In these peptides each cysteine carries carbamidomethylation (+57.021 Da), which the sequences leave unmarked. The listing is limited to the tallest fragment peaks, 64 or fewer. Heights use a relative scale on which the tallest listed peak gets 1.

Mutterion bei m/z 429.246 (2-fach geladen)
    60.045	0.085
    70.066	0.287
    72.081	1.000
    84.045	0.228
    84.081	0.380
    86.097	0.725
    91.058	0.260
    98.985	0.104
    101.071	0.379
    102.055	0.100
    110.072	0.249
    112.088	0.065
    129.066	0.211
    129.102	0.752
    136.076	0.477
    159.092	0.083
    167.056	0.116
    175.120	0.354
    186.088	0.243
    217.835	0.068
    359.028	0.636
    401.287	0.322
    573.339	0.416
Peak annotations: y1 (175.12) | y3 (401.29) | y5 (573.34) | b2 (129.07) | b3 (186.09) | a2 (101.07) | imm(V) (72.08) | imm(L/I) (86.10) | imm(R-NH3) (112.09)
Candidates:
* GAGVGDLLR - 0.99
Modifications: none
Elemental formula: C36H64N12O12
Monoisotopic mass: 856.4767 Da
Backbone bonds with an ion: 5 of 8

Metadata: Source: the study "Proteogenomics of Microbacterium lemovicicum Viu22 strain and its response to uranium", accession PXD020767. The sample material stems from Microbacterium sp. LEw-1055. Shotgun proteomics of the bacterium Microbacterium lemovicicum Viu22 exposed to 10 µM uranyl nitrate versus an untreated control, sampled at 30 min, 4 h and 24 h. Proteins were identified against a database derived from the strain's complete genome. Sample details: strain: Viu22. The proteins were cleaved with trypsin. Instrument of acquisition: Q Exactive HF.